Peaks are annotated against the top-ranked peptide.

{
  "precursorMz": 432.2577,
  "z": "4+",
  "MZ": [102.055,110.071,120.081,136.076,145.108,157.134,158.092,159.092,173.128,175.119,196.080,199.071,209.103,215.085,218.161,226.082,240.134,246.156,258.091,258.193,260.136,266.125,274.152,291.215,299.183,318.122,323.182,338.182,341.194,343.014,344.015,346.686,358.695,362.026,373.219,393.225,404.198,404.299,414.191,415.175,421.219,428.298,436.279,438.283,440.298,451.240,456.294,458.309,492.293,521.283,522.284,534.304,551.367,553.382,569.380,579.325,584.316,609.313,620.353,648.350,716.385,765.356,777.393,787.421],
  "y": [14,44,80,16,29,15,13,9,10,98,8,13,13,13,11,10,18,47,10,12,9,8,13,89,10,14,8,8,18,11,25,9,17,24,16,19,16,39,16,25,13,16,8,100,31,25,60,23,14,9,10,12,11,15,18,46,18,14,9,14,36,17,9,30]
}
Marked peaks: 175.119 (y1 +R) | 338.182 (y2 +Y) | 579.325 (y4 +QI) | 716.385 (y5 +H) | 358.695 (y5++) | 787.421 (y6 +A) | 246.156 (b1 +[iTRAQ4plex]-T) | 456.294 (b3 +PI) | 569.380 (b4 +L) | 158.092 (y1-NH3) | 438.283 (b3-H2O) | 551.367 (b4-H2O) | 218.161 (a1) | 428.298 (a3) | 110.071 (immonium H) | 136.076 (immonium Y) | 145.108 (intact tag)
Possible identities: {"[iTRAQ4plex]-TPILLGSLAHQIYR": "near certain"}
Elemental formula: C77[13C]3H132N21[15N]O20
Theoretical neutral mass: 1725.0059 Da
Precursor mass error: -2.4 ppm
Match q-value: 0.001
Protein's organism: Mus musculus
Precursor neutral mass: 1725.002 Da
Order not fixed by the main ion series: P2-I3, L5-L8, Q11-I12

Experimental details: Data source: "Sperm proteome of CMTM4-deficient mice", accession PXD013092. The sample analysed here came from Mus musculus. Protease used: trypsin. The data come from Q Exactive.